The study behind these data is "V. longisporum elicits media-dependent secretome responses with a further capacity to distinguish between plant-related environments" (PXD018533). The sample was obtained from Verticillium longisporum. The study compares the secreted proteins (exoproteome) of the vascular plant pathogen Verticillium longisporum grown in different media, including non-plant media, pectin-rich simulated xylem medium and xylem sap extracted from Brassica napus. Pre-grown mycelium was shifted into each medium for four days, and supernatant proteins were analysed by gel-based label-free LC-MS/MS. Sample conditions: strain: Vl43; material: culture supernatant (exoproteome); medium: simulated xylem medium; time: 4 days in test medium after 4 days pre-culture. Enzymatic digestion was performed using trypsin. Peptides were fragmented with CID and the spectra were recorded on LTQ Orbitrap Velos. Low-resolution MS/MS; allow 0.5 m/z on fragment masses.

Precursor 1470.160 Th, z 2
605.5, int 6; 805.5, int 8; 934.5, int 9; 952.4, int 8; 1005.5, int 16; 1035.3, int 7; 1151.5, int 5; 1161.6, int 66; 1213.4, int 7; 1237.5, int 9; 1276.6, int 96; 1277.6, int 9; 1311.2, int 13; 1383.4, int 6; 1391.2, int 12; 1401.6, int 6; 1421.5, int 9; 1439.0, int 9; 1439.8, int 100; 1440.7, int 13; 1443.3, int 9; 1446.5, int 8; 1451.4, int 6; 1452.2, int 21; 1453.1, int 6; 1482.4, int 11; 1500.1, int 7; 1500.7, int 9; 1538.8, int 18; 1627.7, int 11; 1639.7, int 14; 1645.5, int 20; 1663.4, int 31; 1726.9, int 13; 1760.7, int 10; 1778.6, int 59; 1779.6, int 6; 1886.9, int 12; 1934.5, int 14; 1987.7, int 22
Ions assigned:
y5	605.5
y7	805.5
y8	934.5
y9	1005.5
y11	1161.6
y12	1276.6
y13	1439.8
y14	1538.8
y15	1639.7
y16	1726.9
y17	1886.9
y21 2+	1151.5
y23 2+	1237.5
y24 2+	1311.2
y25 2+	1391.2
b9	952.4
b11	1213.4
b13	1401.6
b14	1500.7
b15	1663.4
b16	1778.6
b18	1934.5
y13-H2O	1421.5
b10-H2O	1035.3
b13-H2O	1383.4
b14-H2O	1482.4
b15-H2O	1645.5
b16-H2O	1760.7
b19-H2O or y18	1987.7
y12 isotope	1277.6
y13 isotope	1440.7
b16 isotope	1779.6
ID: SAC(+57.02)FGDGEQTC(+57.02)STVYN(+0.98)GVAETVLTFPK (prob. 99%)
PTMs: carbamidomethylation on C3, carbamidomethylation on C11 and deamidation on N16
Elemental formula: C126H191N31O46S2
Calculated mass: 2938.3001 Da
Explained intensity: 89%
Bond coverage: 16 of 26
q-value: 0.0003
Order not shown by the fragments: S1-A2, G5-D6, G7-Q9, G17-V18, T21-V22, L23-K27